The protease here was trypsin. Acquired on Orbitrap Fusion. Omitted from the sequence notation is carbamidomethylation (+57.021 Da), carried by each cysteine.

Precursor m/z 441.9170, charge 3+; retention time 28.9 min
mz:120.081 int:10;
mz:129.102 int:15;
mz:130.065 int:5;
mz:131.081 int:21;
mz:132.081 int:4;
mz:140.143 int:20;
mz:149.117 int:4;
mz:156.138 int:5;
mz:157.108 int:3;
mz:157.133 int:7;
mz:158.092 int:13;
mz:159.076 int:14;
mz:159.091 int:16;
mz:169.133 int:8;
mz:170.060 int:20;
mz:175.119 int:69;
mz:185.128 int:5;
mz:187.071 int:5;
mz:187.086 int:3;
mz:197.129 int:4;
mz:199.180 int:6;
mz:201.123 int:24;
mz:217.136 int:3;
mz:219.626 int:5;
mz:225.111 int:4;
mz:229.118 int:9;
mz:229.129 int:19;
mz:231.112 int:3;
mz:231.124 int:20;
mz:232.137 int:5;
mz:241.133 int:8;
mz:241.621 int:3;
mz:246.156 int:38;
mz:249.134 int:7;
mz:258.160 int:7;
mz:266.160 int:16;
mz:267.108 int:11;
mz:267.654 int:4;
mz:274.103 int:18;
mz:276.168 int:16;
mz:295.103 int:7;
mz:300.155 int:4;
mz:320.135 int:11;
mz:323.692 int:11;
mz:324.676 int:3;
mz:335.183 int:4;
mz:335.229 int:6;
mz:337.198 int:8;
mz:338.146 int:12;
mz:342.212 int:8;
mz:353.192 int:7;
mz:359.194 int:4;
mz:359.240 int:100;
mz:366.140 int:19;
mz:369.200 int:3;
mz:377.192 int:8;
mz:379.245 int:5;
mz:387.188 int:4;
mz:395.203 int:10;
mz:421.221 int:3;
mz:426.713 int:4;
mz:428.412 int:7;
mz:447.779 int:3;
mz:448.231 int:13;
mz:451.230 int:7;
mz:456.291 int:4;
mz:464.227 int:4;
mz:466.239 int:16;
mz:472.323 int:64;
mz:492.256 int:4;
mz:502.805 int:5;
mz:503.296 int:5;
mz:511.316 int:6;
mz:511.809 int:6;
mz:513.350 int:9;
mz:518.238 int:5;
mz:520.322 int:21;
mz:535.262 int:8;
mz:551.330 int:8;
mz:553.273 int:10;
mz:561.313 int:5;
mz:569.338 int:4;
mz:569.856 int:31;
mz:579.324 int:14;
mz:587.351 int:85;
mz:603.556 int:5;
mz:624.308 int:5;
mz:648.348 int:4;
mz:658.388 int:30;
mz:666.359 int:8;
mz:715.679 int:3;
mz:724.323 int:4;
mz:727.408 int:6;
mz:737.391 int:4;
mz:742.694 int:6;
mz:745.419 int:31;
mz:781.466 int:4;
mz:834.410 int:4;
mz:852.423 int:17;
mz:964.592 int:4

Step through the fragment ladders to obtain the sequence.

A neutral mass of 1322.729 Da follows from the precursor at m/z 441.9170 with charge 3+.

Reading from the C-terminal end, the y series starts at water plus a proton (19.018):
y1 175.119: +156.101 = R
y2 246.156: +71.037 = A
y3 359.240: +113.084 = L/I
y4 472.323: +113.083 = L/I
y5 587.351: +115.028 = D
y6 658.388: +71.037 = A
y7 745.419: +87.031 = S
MH+ exceeds the last y ion by 578.32, corresponding to unidentified residues

For the b series, read from the N-terminus and start from a proton (1.007):
b2 266.160: +265.153 = possibly H + K
b3 395.203: +129.043 = E
b4 466.239: +71.036 = A
b5 579.324: +113.085 = L/I
b6 666.359: +87.035 = S
b7 737.391: +71.032 = A
b8 852.423: +115.032 = D

Together the steps give [265.153 Da]EALSADLLAR, with each open stretch written as its mass. L = Leu or Ile.

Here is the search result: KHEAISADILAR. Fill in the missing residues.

265.153: KH, 265.154 by calculation
The whole peptide comes to 1322.731 Da, against 1322.729 measured.

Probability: 99%
Peak assignments: internal SA-CO 131.081 | y1-H2O 157.108 | internal AI-CO 157.133 | y1-NH3 158.092 | internal SA 159.076 | y1 175.119 | internal AI 185.128 | internal AD 187.071 | internal IS 201.123 | b4-NH3++ 225.111 | internal DI 229.118 | y2-NH3 229.129 | y2 246.156 | b2-NH3 249.134 | b2 266.160 | internal HE 267.108 | internal SAD 274.103 | internal ADI 300.155 | internal HEA-H2O 320.135 | b6-H2O++ 324.676 | internal HEA 338.146 | y3-NH3 342.212 | y3 359.240 | b7++ 369.200 | b3-H2O 377.192 | internal ISAD 387.188 | b3 395.203 | b8++ 426.713 | b4-H2O 448.231 | internal HEAI 451.230 | b4 466.239 | y4 472.323 | a5 551.330 | b5-H2O 561.313 | y5-H2O 569.338 | b5 579.324 | y5 587.351 | b6-H2O 648.348 | y6 658.388 | b6 666.359 | y7-H2O 727.408 | b7 737.391 | y7 745.419 | b8-H2O 834.410 | b8 852.423